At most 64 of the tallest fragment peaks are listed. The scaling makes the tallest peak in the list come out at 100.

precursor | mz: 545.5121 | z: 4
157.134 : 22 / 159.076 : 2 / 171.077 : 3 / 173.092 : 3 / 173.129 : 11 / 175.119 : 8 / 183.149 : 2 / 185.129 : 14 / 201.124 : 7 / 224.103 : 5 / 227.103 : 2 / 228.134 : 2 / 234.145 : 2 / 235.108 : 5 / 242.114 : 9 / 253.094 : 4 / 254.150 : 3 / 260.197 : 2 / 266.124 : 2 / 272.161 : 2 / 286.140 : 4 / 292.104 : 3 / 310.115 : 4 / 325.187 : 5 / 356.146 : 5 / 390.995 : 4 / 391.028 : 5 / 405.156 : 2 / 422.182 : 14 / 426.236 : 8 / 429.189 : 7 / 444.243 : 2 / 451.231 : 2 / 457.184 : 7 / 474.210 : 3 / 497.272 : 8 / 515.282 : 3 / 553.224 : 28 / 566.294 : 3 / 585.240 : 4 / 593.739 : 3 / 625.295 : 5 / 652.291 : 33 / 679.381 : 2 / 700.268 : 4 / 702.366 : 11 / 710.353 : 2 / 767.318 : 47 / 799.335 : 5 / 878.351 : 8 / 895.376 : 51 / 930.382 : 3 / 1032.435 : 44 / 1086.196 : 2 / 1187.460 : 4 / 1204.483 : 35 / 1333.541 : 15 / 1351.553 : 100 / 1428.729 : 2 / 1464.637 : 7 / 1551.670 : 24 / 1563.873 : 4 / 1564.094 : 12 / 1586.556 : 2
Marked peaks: a2 157.134 | internal SA 159.076 | internal AT 173.092 | internal LS-CO 173.129 | y1 175.119 | b2 185.129 | internal LS 201.124 | internal DH 253.094 | internal SAL-H2O 254.150 | internal HQ 266.124 | internal SAL 272.161 | internal GDH 310.115 | y3-NH3 405.156 | y3 422.182 | b5-H2O 426.236 | b5 444.243 | internal FGDH 457.184 | b6-H2O 497.272 | b6 515.282 | y4 553.224 | y10-H2O²⁺ 593.739 | y5 652.291 | y6 767.318 | y7-NH3 878.351 | y7 895.376 | y8 1032.435 | y10-NH3 1187.460 | y10 1204.483 | y11-H2O 1333.541 | y11 1351.553 | y12 1464.637 | y13 1551.670
Ranking:
- ALATSALSIFGDHQDVMSC(+57.02)R (99%)
Theoretical neutral mass: 2178.0198 Da
Intensity explained: 80%
Backbone bonds with an ion: 14 of 19
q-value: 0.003
Stretches of unproven order: A1-L2, A3-S5, G11-D12, S18-C19

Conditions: Experimental condition: organism: Treponema phagedenis; material: cell pellet. Proteolytic enzyme: trypsin. Instrument of acquisition: Q Exactive.